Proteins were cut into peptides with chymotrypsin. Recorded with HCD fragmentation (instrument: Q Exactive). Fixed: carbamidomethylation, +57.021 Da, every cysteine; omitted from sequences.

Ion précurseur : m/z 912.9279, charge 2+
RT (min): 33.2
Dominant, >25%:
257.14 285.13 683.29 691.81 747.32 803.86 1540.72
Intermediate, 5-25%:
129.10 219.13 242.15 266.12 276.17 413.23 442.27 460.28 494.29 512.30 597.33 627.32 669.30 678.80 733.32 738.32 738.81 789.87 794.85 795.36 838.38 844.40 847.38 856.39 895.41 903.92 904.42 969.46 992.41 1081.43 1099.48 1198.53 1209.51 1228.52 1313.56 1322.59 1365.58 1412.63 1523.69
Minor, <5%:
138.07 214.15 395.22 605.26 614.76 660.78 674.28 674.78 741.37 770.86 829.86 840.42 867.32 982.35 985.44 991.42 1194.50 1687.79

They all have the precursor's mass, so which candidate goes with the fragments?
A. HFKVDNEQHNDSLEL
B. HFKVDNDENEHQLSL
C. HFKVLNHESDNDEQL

Answer B: HFKVDNDENEHQLSL. A count of matched b and y ions gives 13 for A, 27 for B and 10 for C.

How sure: very strong
Peak labels:
214.15 → int(QL-CO)
219.13 → y2
242.15 → int(QL)
257.14 → a2
266.12 → int(HQ)
276.17 → int(FK)
285.13 → b2
395.22 → b3-H2O
413.23 → b3
442.27 → y4-H2O
460.28 → y4
494.29 → b4-H2O
512.30 → b4
597.33 → y5
614.76 → b10++
627.32 → b5
674.28 → b11-H2O++
674.78 → b11-NH3++
683.29 → b11++
738.32 → b12-H2O++
738.81 → b12-NH3++
741.37 → b6
747.32 → b12++
770.86 → y13++
794.85 → b13-H2O++
795.36 → b13-NH3++
803.86 → b13++
838.38 → b7-H2O
840.42 → y7
844.40 → y14++
847.38 → b14++
856.39 → b7
903.92 → precursor-H2O++
904.42 → precursor-NH3++
969.46 → y8
985.44 → b8
1099.48 → b9
1198.53 → y10
1228.52 → b10
1313.56 → y11
1365.58 → b11
1412.63 → y12
1523.69 → y13-NH3
1540.72 → y13
1687.79 → y14